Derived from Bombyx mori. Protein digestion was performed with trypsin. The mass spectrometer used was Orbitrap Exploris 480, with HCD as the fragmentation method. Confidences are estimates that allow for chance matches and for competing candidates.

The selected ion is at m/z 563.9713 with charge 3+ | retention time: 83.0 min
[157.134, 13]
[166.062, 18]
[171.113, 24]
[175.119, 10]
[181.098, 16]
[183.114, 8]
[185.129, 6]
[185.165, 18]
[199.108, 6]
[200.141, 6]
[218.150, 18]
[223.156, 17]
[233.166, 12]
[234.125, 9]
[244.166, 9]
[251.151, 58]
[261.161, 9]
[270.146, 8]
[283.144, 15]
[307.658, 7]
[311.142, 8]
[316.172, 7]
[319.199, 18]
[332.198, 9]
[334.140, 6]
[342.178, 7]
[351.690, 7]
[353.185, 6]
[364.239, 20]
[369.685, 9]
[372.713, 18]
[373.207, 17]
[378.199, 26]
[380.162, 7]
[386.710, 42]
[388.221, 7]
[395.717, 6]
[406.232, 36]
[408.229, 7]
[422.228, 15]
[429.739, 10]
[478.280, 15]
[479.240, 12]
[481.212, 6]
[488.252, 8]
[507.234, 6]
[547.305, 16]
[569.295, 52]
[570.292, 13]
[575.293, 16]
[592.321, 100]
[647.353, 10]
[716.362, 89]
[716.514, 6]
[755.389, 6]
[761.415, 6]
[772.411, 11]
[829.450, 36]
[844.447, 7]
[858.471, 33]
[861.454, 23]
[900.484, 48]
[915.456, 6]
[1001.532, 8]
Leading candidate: IHINNPTAIFYSTAK
Match probability: 0.99
Molecular formula: C78H120N20O22 | Calculated monoisotopic mass: 1688.8886 Da | Precursor error: +2.0 ppm | Explained intensity: 72% | Bond coverage: 13 of 14 | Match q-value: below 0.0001 | Protein match: gamma-glutamylcyclotransferase (A0A8R2LUS9) | Taxon: Bombyx mori | Precursor neutral mass: 1688.892 Da | Order not shown by the fragments: I1-H2
Marked peaks:
[157.134, 13] int(AI-CO)
[166.062, 18] none
[171.113, 24] int(PT-CO)
[175.119, 10] none
[181.098, 16] int(PT-H2O)
[183.114, 8] none
[185.129, 6] int(AI)
[185.165, 18] none
[199.108, 6] int(PT)
[200.141, 6] y2-H2O
[218.150, 18] y2
[223.156, 17] a2
[233.166, 12] int(IF-CO)
[234.125, 9] none
[244.166, 9] none
[251.151, 58] b2
[261.161, 9] int(IF)
[270.146, 8] int(PTA)
[283.144, 15] int(FY-CO)
[307.658, 7] none
[311.142, 8] int(FY)
[316.172, 7] none
[319.199, 18] y3
[332.198, 9] int(AIF)
[334.140, 6] none
[342.178, 7] int(INN)
[351.690, 7] none
[353.185, 6] none
[364.239, 20] b3
[369.685, 9] none
[372.713, 18] none
[373.207, 17] none
[378.199, 26] none
[380.162, 7] none
[386.710, 42] b7-H2O 2+
[388.221, 7] y4-H2O
[395.717, 6] b7 2+
[406.232, 36] y4
[408.229, 7] none
[422.228, 15] b8-H2O 2+
[429.739, 10] none
[478.280, 15] b4
[479.240, 12] int(HINN)
[481.212, 6] none
[488.252, 8] none
[507.234, 6] none
[547.305, 16] none
[569.295, 52] y5
[570.292, 13] none
[575.293, 16] b5-NH3
[592.321, 100] b5
[647.353, 10] none
[716.362, 89] y6
[716.514, 6] none
[755.389, 6] none
[761.415, 6] none
[772.411, 11] b14 2+
[829.450, 36] y7
[844.447, 7] b8-NH3
[858.471, 33] none
[861.454, 23] b8
[900.484, 48] y8
[915.456, 6] none
[1001.532, 8] y9